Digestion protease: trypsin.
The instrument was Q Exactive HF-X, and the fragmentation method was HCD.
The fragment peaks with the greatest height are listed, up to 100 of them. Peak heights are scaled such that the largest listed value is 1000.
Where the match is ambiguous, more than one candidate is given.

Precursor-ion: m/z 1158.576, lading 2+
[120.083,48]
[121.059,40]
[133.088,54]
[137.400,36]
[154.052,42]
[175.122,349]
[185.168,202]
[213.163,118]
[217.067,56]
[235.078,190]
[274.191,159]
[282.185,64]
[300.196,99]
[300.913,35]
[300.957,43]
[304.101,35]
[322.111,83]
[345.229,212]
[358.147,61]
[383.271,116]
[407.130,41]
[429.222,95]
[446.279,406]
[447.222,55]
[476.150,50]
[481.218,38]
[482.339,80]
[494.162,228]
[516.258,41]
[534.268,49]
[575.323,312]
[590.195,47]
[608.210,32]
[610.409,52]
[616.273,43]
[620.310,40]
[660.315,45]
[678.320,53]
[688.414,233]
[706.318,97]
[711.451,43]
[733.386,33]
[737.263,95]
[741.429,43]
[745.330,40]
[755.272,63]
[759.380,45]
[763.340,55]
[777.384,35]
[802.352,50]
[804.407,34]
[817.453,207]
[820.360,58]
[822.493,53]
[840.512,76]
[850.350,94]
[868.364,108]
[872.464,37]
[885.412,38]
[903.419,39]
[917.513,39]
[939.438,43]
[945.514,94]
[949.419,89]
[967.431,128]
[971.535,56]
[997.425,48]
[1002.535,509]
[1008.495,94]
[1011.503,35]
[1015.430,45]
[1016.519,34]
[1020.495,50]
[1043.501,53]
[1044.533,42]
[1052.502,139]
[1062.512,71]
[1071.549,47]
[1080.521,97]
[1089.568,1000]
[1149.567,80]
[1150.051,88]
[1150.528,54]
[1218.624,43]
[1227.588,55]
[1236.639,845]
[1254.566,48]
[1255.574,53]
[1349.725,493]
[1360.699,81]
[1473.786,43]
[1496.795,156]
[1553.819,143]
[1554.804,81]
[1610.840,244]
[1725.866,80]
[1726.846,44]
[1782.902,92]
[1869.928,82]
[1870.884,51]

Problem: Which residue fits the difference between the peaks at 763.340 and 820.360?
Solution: The spacing comes out at 57.020. That corresponds to glycine (G), residue mass 57.021.

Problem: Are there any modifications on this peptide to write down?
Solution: Yes, report oxidation on M4.

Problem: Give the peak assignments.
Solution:
* 175.122 = y1 +R
* 274.191 = y2 +V
* 345.229 = y3 +A
* 446.279 = y4 +T
* 575.323 = y5 +E
* 688.414 = y6 +L
* 817.453 = y7 +E
* 945.514 = y8 +Q
* 1002.535 = y9 +G
* 1089.568 = y10 +S
* 1236.639 = y11 +F
* 1349.725 = y12 +L
* 1496.795 = y13 +F
* 1553.819 = y14 +G
* 1610.840 = y15 +G
* 1725.866 = y16 +D
* 1782.902 = y17 +G
* 1869.928 = y18 +S
* 1052.502 = y20²⁺ +SM[Oxidation]
* 213.163 = b2 +VI
* 300.196 = b3 +S
* 534.268 = b5 +M[Oxidation]S
* 706.318 = b7 +GD
* 763.340 = b8 +G
* 820.360 = b9 +G
* 967.431 = b10 +F
* 1080.521 = b11 +L
* 1227.588 = b12 +F
* 1870.884 = b18
* 1071.549 = y10-H2O
* 1218.624 = y11-H2O
* 1020.495 = y20-CH4SO²⁺
* 1043.501 = y20-H2O²⁺
* 282.185 = b3-H2O
* 429.222 = b4-H2O
* 516.258 = b5-H2O
* 745.330 = b8-H2O
* 802.352 = b9-H2O
* 949.419 = b10-H2O
* 1016.519 = b11-CH4SO
* 1062.512 = b11-H2O
* 185.168 = a2
* 678.320 = a7
* 939.438 = a10
* 1149.567 = precursor-H2O²⁺
* 217.067 = SM[Oxidation]-H2O internal
* 235.078 = SM[Oxidation] internal
* 304.101 = SM[Oxidation]S-H2O internal
* 322.111 = SM[Oxidation]S internal
* 407.130 = M[Oxidation]SGD internal
* 120.083 = immonium F

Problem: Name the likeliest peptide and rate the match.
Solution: VISM[Oxidation]SGDGGFLFSGQELETAVR
Estimated confidence: almost certain
Competing matches: none found

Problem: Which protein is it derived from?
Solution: Acetolactate synthase AlsS (CNY62_11360, A0A1D2LI52, Brochothrix thermosphacta), residues 444 to 465 (other genes whose proteins hold it: 1).